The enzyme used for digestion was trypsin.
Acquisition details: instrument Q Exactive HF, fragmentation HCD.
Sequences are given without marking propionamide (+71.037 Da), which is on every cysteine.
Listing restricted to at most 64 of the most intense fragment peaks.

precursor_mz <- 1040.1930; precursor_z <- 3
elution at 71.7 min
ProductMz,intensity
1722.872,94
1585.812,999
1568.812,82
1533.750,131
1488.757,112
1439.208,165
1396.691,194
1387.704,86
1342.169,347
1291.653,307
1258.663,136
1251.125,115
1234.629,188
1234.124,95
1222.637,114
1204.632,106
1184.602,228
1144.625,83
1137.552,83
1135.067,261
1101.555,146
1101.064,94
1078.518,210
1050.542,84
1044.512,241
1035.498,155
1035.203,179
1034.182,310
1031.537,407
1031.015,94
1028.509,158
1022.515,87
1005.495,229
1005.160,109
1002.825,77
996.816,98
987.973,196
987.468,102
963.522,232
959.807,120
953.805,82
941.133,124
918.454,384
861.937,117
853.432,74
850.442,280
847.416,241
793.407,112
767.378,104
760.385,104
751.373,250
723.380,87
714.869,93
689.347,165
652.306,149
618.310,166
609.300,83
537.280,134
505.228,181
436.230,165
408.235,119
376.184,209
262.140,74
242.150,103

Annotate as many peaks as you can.
y2 +DK = 262.140; y3 +N = 376.184; y4 +E = 505.228; y5 +L = 618.310; y6 +A = 689.347; y7 +A = 760.385; y8 +S = 847.416; y9 +A = 918.454; y10 +I = 1031.537; y11 +I = 1144.625; y12 +N = 1258.663; y13 +E = 1387.704; y14 +T = 1488.757; y15 +P = 1585.812; y15++ = 793.407; y16 +H = 1722.872; y16++ = 861.937; y20++ = 1078.518; y21++ +I = 1135.067; y22++ +V = 1184.602; y23++ +V = 1234.124; y24++ +D = 1291.653; y25++ +T = 1342.169; y27++ +GH = 1439.208; y27+++ = 959.807; b2 +LQ = 242.150; b4 +GH = 436.230; b5 +T = 537.280; b6 +D = 652.306; b7 +V = 751.373; b8 +V = 850.442; b9 +I = 963.522; b12 +STA = 1222.637; b13 +C = 1396.691; b14 +H = 1533.750; b14++ = 767.378; b18++ = 987.973; b19++ +I = 1044.512; b20++ +I = 1101.064; b24++ = 1251.125; y16-NH3++ = 853.432; b12-H2O = 1204.632; b19-H2O++ = 1035.498; a4 = 408.235; a7 = 723.380; p-H2O+++ = 1034.182; y23++ isotope = 1234.629

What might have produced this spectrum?
LQGHTDVVISTACHPTENIIASAALENDK
Probability: 0.99